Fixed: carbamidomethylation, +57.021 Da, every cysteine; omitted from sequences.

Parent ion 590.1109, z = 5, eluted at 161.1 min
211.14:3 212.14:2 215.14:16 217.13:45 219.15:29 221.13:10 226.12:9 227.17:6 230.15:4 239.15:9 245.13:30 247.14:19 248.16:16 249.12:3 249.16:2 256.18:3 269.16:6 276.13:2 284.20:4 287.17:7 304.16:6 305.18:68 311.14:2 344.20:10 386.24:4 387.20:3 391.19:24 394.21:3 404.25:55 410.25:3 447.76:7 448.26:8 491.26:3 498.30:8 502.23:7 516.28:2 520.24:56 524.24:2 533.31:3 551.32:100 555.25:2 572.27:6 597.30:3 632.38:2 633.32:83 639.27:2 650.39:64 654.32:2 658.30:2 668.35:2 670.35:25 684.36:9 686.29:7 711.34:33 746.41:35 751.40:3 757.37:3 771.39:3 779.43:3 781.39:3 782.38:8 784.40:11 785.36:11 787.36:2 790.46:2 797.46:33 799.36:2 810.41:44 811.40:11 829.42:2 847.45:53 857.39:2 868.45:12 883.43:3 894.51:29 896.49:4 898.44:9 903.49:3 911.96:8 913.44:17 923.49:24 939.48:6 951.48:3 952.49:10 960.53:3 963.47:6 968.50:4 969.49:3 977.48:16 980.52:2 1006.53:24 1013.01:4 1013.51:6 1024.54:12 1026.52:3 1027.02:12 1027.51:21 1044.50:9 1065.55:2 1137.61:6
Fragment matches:
| m/z | ion |
|---|---|
| 230.15 | y(2)-H2O+ |
| 239.15 | b(2)-NH3+ |
| 248.16 | y(2)+ |
| 256.18 | b(2)+ |
| 269.16 | b(5)-H2O++ |
| 287.17 | y(3)-H2O+ |
| 305.18 | y(3)+ |
| 344.20 | internal VPF |
| 386.24 | y(4)-H2O+ |
| 394.21 | internal FVF |
| 404.25 | y(4)+ |
| 447.76 | y(8)++ |
| 448.26 | y(8)++ iso1 |
| 498.30 | b(4)+ |
| 533.31 | y(5)-H2O+ |
| 551.32 | y(5)+ |
| 632.38 | y(6)-H2O+ |
| 650.39 | y(6)+ |
| 670.35 | b(6)+ |
| 686.29 | internal PREDGM |
| 784.40 | b(7)+ |
| 797.46 | y(7)+ |
| 883.43 | b(15)++ |
| 894.51 | y(8)+ |
| 911.96 | b(16)++ |
| 913.44 | b(8)+ |
| 960.53 | y(17)++ |
| 977.48 | b(17)++ |
| 1027.02 | b(18)++ |
Leading candidate: VRIEGDNENKLPREDGMVPFVFVGTK (0.99)
Mods: none; Theoretical neutral mass: 2945.5069 Da; Cleavages seen: 16 of 25; Protein match: RNA-binding protein FXR1 (FXR1, P51114); Location: 316-341; Organism: Homo sapiens; Residues whose order the peaks leave open: V1-R2, I3-E4, G5-D6, K10-D15, T25-K26

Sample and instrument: The specimen is from Homo sapiens. Sample conditions: material: cell line; strain: OVCAR5. The sample was digested using trypsin. Fragmented by HCD.